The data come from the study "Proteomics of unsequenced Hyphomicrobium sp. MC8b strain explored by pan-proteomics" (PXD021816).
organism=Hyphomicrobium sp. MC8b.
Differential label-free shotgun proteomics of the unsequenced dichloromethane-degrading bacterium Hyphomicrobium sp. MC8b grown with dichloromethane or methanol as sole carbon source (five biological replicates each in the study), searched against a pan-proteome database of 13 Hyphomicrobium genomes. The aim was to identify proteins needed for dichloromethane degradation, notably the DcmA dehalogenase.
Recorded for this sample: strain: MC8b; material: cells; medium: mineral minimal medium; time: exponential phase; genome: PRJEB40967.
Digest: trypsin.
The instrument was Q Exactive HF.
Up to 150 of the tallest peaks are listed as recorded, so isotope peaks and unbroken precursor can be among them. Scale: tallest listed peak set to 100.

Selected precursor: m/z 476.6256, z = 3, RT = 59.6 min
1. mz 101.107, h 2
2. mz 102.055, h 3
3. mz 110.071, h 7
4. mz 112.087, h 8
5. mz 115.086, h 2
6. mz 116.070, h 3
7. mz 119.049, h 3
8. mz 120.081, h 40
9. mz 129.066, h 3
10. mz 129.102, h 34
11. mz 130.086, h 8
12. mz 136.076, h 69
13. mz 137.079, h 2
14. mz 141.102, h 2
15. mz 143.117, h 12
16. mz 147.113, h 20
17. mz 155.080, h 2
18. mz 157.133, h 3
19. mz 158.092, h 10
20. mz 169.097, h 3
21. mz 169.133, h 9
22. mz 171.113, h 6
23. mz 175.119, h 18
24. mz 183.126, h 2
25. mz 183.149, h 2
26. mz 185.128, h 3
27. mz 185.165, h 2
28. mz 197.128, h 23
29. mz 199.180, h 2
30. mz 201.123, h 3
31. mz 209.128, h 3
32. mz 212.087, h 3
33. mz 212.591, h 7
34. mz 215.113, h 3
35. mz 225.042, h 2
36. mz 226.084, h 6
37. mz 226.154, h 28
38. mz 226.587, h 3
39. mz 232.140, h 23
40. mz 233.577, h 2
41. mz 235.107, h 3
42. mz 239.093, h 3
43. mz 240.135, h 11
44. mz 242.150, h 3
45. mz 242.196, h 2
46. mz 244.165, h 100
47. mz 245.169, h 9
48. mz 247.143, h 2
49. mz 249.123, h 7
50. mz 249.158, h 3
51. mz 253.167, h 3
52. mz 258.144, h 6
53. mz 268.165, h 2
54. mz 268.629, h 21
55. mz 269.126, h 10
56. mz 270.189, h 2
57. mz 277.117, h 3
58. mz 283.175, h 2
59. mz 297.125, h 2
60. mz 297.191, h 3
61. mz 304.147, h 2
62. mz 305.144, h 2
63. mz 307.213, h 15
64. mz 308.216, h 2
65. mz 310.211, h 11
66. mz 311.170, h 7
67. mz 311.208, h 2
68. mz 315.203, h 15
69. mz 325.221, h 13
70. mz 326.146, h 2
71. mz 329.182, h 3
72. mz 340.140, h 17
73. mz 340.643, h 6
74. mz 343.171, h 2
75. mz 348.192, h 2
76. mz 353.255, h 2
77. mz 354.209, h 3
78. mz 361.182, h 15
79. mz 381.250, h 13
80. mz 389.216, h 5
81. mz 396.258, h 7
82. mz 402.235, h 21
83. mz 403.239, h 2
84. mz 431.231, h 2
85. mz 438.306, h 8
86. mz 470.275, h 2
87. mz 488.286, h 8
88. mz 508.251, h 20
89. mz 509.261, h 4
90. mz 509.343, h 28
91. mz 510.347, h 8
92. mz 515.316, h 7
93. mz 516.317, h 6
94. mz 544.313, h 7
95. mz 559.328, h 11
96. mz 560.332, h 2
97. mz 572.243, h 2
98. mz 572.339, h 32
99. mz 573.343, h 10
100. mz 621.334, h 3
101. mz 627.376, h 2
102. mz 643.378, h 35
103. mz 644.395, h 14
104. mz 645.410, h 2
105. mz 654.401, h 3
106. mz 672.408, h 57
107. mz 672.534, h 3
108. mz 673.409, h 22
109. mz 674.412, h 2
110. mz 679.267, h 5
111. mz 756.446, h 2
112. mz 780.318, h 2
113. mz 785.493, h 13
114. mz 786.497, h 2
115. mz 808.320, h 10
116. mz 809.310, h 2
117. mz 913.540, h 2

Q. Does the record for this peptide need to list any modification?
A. No reportable modification.

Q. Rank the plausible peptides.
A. KPVIAYIAGLSAPK
Conf.: 99%

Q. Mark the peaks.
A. 101.107: a1, 129.066: internal AG, 129.102: y1-H2O, 130.086: y1-NH3, 136.076: immonium Y, 137.079: immonium Y isotope, 141.102: internal AP-CO, 143.117: internal GL-CO, 147.113: y1, 157.133: internal IA-CO, 169.097: internal AP, 169.133: internal PV-CO, 171.113: internal GL, 185.128: internal IA, 197.128: internal PV, 201.123: internal LS, 209.128: b2-NH3, 226.154: b2, 235.107: internal AY, 240.135: internal GLS-H2O, 242.150: internal IAG, 244.165: y2, 245.169: y2 isotope, 249.158: y5-H2O++, 258.144: internal GLS, 297.191: y3-H2O, 307.213: b3-H2O, 308.216: b3-H2O isotope, 310.211: internal PVI, 315.203: y3, 325.221: b3, 329.182: internal AGLS, 348.192: internal IAY, 381.250: internal PVIA, 402.235: y4, 403.239: y4 isotope, 438.306: b4, 509.343: b5, 510.347: b5 isotope, 515.316: y5, 544.313: internal PVIAY, 572.339: y6, 573.343: y6 isotope, 643.378: y7, 654.401: b6-H2O, 672.408: b6, 673.409: b6 isotope, 674.412: b6 2nd isotope, 756.446: y8, 785.493: b7, 786.497: b7 isotope, 913.540: b9

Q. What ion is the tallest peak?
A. At m/z 244.165: y2, corresponding to the last 2 residues (PK), charge 1+.

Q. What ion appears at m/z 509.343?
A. The peak at m/z 509.343 is the ion b5, which here means the first 5 residues (KPVIA), charge 1+.